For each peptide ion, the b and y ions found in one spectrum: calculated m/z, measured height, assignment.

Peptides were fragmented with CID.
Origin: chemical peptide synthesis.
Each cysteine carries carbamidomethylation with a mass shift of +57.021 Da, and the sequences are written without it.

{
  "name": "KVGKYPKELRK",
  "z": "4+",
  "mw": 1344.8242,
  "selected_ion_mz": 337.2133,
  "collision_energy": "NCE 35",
  "productMz": [139.438, 143.100, 147.113, 192.788, 207.147, 208.653, 228.171, 257.501, 267.838, 273.174, 285.192, 288.679, 303.214, 310.852, 311.855, 337.205, 337.221, 354.554, 373.561, 385.748, 400.580, 401.253, 406.584, 413.287, 416.298, 465.774, 467.279, 531.327, 545.341, 559.838, 576.350, 609.372, 673.403, 673.436, 770.488],
  "abundance": [1, 2, 75, 1, 12, 739, 12, 105, 34, 36, 25, 64, 18, 10, 403, 39, 39, 33, 364, 600, 308, 180, 1000, 51, 193, 207, 186, 13, 121, 116, 12, 2, 8, 8, 1],
  "annotation": ["y3 3+", "b3 2+", "y1", "b5 3+", "b4 2+", "y3 2+", "b2", "y6 3+", "b7 3+", "y4 2+", "b3", "b5 2+", "y2", "b8 3+", "y7 3+", "b6 2+", "y5 2+", "y8 3+", "y9 3+", "y6 2+", "b10 3+", "b7 2+", "y10 3+", "b4", "y3", "b8 2+", "y7 2+", "y8 2+", "y4", "y9 2+", "b5", "y10 2+", "b6", "y5", "y6"]
}

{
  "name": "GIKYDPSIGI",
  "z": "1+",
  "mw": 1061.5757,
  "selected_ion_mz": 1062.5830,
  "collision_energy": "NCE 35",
  "productMz": [299.208, 302.207, 389.239, 462.271, 486.292, 577.298, 601.319, 674.351, 761.383, 764.383, 874.467, 892.477, 931.488, 1005.562],
  "abundance": [1, 9, 25, 47, 442, 625, 64, 22, 128, 32, 1000, 217, 285, 2],
  "annotation": ["b3", "y3", "y4", "b4", "y5", "b5", "y6", "b6", "b7", "y7", "b8", "y8", "b9", "y9"]
}

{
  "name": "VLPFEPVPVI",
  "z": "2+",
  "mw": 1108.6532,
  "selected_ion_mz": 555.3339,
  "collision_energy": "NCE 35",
  "productMz": [213.160, 231.170, 310.213, 328.223, 427.292, 457.281, 524.344, 586.324, 653.387, 782.445, 800.455, 879.497, 897.508, 978.566],
  "abundance": [53, 5, 25, 688, 75, 79, 1000, 666, 116, 955, 12, 18, 146, 397],
  "annotation": ["b2", "y2", "b3", "y3", "y4", "b4", "y5", "b5", "y6", "b7", "y7", "b8", "y8", "b9"]
}

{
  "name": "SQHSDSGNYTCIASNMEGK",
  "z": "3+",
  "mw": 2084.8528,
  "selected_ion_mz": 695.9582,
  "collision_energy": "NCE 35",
  "productMz": [204.134, 216.098, 278.112, 333.150, 333.177, 350.138, 353.157, 368.668, 425.210, 440.189, 464.217, 488.691, 505.226, 539.215, 555.750, 578.260, 619.231, 637.281, 642.248, 665.292, 675.773, 699.269, 722.813, 736.329, 754.807, 811.829, 813.312, 849.413, 867.359, 877.349, 935.888, 970.381, 976.375, 999.918, 1009.444, 1077.423, 1110.492, 1237.454, 1273.555, 1350.538, 1421.575, 1508.607, 1531.652],
  "abundance": [40, 7, 3, 79, 79, 3, 7, 3, 41, 15, 137, 68, 105, 291, 130, 234, 220, 89, 55, 744, 808, 5, 11, 1000, 193, 46, 98, 394, 24, 202, 34, 180, 130, 2, 313, 94, 83, 33, 11, 8, 4, 1, 1],
  "annotation": ["y2", "b2", "b5 2+", "y6 2+", "y3", "b7 2+", "b3", "y7 2+", "y8 2+", "b4", "y4", "b9 2+", "y9 2+", "b10 2+", "y10 2+", "y5", "b11 2+", "y11 2+", "b6", "y6", "b12 2+", "b7", "y13 2+", "y7", "b14 2+", "b15 2+", "b8", "y8", "y16 2+", "b16 2+", "y17 2+", "b18 2+", "b9", "y18 2+", "y9", "b10", "y10", "b11", "y11", "b12", "b13", "b14", "y14"]
}

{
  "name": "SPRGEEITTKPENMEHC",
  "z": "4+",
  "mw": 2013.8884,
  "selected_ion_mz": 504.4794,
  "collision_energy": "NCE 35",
  "productMz": [171.100, 179.048, 185.092, 223.079, 264.132, 288.599, 316.107, 328.654, 341.193, 345.620, 348.813, 367.196, 382.495, 385.196, 398.215, 399.547, 410.142, 416.178, 435.719, 445.150, 453.873, 480.576, 486.243, 522.716, 527.257, 539.901, 550.291, 567.270, 573.239, 576.190, 598.817, 610.942, 612.956, 623.763, 643.293, 656.300, 663.338, 680.305, 690.233, 720.360, 744.827, 769.384, 785.880, 809.348, 819.276, 837.859, 850.401, 870.432, 916.329, 971.479, 1044.424],
  "abundance": [2, 28, 2, 1, 14, 4, 11, 88, 25, 3, 9, 10, 14, 204, 8, 11, 40, 135, 80, 43, 102, 71, 99, 49, 42, 9, 21, 13, 198, 24, 13, 12, 59, 1000, 25, 193, 14, 118, 12, 31, 12, 48, 3, 1, 2, 1, 5, 2, 23, 1, 1],
  "annotation": ["b3 2+", "y1", "b2", "y3 2+", "b5 2+", "y4 2+", "y2", "b6 2+", "b3", "y5 2+", "y8 3+", "b10 3+", "y9 3+", "b7 2+", "b4", "b11 3+", "y6 2+", "y10 3+", "b8 2+", "y3", "y11 3+", "b13 3+", "b9 2+", "y8 2+", "b5", "y13 3+", "b10 2+", "b15 3+", "y9 2+", "y4", "b11 2+", "y15 3+", "b16 3+", "y10 2+", "y16 3+", "b6", "b12 2+", "y11 2+", "y5", "b13 2+", "y12 2+", "b7", "b14 2+", "y13 2+", "y6", "y14 2+", "b15 2+", "b8", "y7", "b9", "y8"]
}

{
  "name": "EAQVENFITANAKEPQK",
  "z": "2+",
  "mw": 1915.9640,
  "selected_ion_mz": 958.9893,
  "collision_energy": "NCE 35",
  "productMz": [275.171, 329.146, 372.224, 428.214, 443.243, 493.767, 501.267, 550.309, 557.257, 623.843, 629.362, 671.299, 680.865, 700.399, 745.386, 773.381, 794.920, 814.442, 818.368, 821.907, 858.949, 885.479, 894.468, 931.452, 986.527, 1032.500, 1099.611, 1103.537, 1217.580, 1246.679, 1288.617, 1360.722, 1416.712, 1489.765, 1545.754, 1588.833, 1642.807, 1716.891, 1770.866],
  "abundance": [4, 72, 531, 49, 38, 8, 190, 6, 69, 13, 168, 55, 114, 219, 154, 39, 307, 459, 164, 13, 130, 478, 174, 181, 1000, 55, 705, 72, 64, 353, 132, 554, 49, 353, 606, 91, 13, 3, 23],
  "annotation": ["y2", "b3", "y3", "b4", "y8 2+", "y9 2+", "y4", "y10 2+", "b5", "y11 2+", "y5", "b6", "y12 2+", "y6", "y13 2+", "b14 2+", "y14 2+", "y7", "b7", "b15 2+", "y15 2+", "y8", "y16 2+", "b8", "y9", "b9", "y10", "b10", "b11", "y11", "b12", "y12", "b13", "y13", "b14", "y14", "b15", "y15", "b16"]
}

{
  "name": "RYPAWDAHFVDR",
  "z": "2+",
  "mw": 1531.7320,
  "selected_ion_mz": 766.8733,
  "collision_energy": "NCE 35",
  "productMz": [290.146, 320.172, 372.693, 389.214, 395.188, 417.224, 430.206, 430.706, 488.262, 499.236, 523.246, 536.283, 558.765, 572.770, 607.291, 622.304, 673.342, 674.341, 679.817, 688.823, 744.379, 789.368, 859.406, 860.405, 997.464, 1045.485, 1116.522, 1144.532, 1213.575, 1243.601, 1358.628, 1376.638],
  "abundance": [7, 35, 6, 13, 2, 2, 2, 2, 22, 131, 8, 32, 44, 103, 52, 44, 47, 58, 91, 41, 1000, 955, 59, 124, 61, 40, 28, 26, 210, 20, 414, 127],
  "annotation": ["y2", "b2", "y6 2+", "y3", "b6 2+", "b3", "y7 2+", "b7 2+", "b4", "b8 2+", "y8 2+", "y4", "y9 2+", "b9 2+", "y10 2+", "b10 2+", "y5", "b5", "b11 2+", "y11 2+", "y6", "b6", "y7", "b7", "b8", "y8", "y9", "b9", "y10", "b10", "b11", "y11"]
}

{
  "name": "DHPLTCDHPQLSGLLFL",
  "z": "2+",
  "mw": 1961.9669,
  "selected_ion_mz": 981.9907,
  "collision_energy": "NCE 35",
  "productMz": [279.170, 350.146, 392.254, 463.230, 488.701, 505.338, 537.227, 562.360, 564.278, 601.256, 620.340, 649.392, 657.798, 700.356, 701.314, 724.308, 729.825, 750.879, 762.476, 786.367, 807.421, 839.335, 842.909, 855.948, 890.535, 916.443, 924.477, 976.394, 987.587, 1073.447, 1124.646, 1201.505, 1239.673, 1314.590, 1399.704, 1401.622, 1458.643, 1500.752, 1571.727, 1613.836, 1684.811, 1710.888],
  "abundance": [3, 7, 6, 15, 3, 3, 2, 5, 11, 5, 1, 20, 31, 1, 32, 37, 93, 2, 23, 531, 7, 72, 1000, 163, 13, 950, 103, 7, 25, 17, 54, 43, 20, 109, 42, 53, 24, 57, 50, 19, 22, 216],
  "annotation": ["y2", "b3", "y3", "b4", "b8 2+", "y4", "b9 2+", "y5", "b5", "b10 2+", "y11 2+", "y6", "b11 2+", "y12 2+", "b12 2+", "b6", "b13 2+", "y13 2+", "y7", "b14 2+", "y14 2+", "b7", "b15 2+", "y15 2+", "y8", "b16 2+", "y16 2+", "b8", "y9", "b9", "y10", "b10", "y11", "b11", "y12", "b12", "b13", "y13", "b14", "y14", "b15", "y15"]
}